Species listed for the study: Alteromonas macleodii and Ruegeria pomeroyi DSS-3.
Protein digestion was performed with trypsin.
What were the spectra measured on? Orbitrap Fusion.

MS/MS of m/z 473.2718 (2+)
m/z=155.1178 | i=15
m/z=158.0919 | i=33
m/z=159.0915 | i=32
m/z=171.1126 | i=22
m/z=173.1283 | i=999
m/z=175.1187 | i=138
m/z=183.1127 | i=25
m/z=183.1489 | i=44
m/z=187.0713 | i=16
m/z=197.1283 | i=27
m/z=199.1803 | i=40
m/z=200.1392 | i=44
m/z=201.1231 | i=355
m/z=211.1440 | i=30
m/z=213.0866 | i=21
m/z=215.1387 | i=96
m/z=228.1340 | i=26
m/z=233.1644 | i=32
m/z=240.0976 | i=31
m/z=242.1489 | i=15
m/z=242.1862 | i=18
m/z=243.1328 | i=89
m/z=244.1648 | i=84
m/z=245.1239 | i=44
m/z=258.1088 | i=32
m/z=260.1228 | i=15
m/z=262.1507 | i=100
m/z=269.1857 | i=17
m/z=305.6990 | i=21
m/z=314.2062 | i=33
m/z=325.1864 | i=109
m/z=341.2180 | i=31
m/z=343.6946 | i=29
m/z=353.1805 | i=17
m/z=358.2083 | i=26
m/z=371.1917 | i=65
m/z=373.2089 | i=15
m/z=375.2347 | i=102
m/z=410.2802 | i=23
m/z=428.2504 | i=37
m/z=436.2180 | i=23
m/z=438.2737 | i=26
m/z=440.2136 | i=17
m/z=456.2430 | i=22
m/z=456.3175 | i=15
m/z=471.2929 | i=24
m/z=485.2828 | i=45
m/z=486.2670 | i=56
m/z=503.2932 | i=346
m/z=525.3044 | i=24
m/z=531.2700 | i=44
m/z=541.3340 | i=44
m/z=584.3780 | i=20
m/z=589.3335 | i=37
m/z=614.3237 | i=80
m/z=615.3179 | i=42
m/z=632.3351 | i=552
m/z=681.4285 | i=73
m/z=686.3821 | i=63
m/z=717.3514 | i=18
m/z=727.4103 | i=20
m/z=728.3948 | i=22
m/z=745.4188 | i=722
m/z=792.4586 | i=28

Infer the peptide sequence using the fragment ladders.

Since the precursor at m/z 473.2718 has charge 2+, its neutral mass is 944.529 Da.

y series from the C-terminal end, starting value H2O + H+ (19.018):
y1 175.1187: +156.1009 = R
y2 262.1507: +87.0320 = S
y3 375.2347: +113.0840 = L/I
y4 503.2932: +128.0585 = Q
y5 632.3351: +129.0419 = E
y6 745.4188: +113.0837 = L/I
Step from the last y ion to MH+: 200.12 = a gap (could be L/I + S, or T + V, in either order)

The b-ion series, read from the N-terminus, with a start of 1.007 (one proton):
b2 201.1231: +200.1158 = a gap (could be L/I + S, or T + V, in either order)
b3 314.2062: +113.0831 = L/I

Putting the steps together: [gap 200.1158]LEQLSR. This is not a full sequence. Leu and Ile weigh the same, so both are written L.

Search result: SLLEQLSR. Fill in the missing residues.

SL accounts for the 200.1158 gap (calc. 200.116).
The peptide's calculated mass is 944.529 Da.

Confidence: confident
Identified fragments:
y1 +R 175.1187
y2 +S 262.1507
y3 +L 375.2347
y4 +Q 503.2932
y5 +E 632.3351
y6 +L 745.4188
y6++ 373.2089
b2 +SL 201.1231
b3 +L 314.2062
y1-NH3 158.0919
y2-NH3 245.1239
y3-NH3 358.2083
y4-H2O 485.2828
y4-NH3 486.2670
y5-H2O 614.3237
y6-H2O 727.4103
y6-NH3 728.3948
b2-H2O 183.1127
a2 173.1283
internal LE-CO 215.1387
internal EQ-H2O 240.0976
internal QL 242.1489
internal LE 243.1328
internal EQ 258.1088
internal LEQ-H2O 353.1805
internal LEQ 371.1917